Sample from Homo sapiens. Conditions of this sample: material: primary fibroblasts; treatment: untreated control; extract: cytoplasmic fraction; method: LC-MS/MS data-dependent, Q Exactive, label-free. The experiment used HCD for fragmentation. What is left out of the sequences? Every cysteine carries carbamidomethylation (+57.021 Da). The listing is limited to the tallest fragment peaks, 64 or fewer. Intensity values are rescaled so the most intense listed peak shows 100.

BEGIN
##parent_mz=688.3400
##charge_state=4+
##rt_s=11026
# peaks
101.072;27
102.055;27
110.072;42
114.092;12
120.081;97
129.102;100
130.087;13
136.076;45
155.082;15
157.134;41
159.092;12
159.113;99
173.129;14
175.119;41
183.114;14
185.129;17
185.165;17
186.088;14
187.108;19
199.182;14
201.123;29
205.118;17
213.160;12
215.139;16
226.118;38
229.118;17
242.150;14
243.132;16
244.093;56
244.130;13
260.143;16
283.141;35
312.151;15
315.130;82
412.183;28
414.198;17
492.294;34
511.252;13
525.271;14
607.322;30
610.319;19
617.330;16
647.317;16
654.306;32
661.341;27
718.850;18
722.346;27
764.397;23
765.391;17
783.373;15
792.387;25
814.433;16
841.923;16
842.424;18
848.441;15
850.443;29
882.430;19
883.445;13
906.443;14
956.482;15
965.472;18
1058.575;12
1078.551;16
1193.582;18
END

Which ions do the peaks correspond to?
175.12  y1+ +R
492.29  y4+ +FLG
607.32  y5+ +D
722.35  y6+ +D
850.44  y7+ +K
965.47  y8+ +D
1078.55  y9+ +L
1193.58  y10+ +D
661.34  y11++ +K
718.85  y12++ +D
792.39  y13++ +F
841.92  y14++ +V
906.44  y15++ +E
187.11  b2+ +SV
159.11  a2+
283.14  internal-PGQ
315.13  internal-GQE
412.18  internal-PGQE
654.31  internal-PGQELE
101.07  Q immonium
102.06  E immonium
120.08  F immonium
842.42  y14++ iso1

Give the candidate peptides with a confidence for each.
SVPGQELEVEVFDKDLDKDDFLGR (90%)

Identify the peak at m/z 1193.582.
The ion observed at m/z 1193.582 is y10+. It represents the last 10 residues (DLDKDDFLGR), charge 1+.

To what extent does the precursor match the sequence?
The m/z calculates to 688.3434, so the error is -5.0 ppm.

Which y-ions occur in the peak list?
y1, y4, y5, y6, y7, y8, y9, y10, y11, y12, y13, y14 and y15.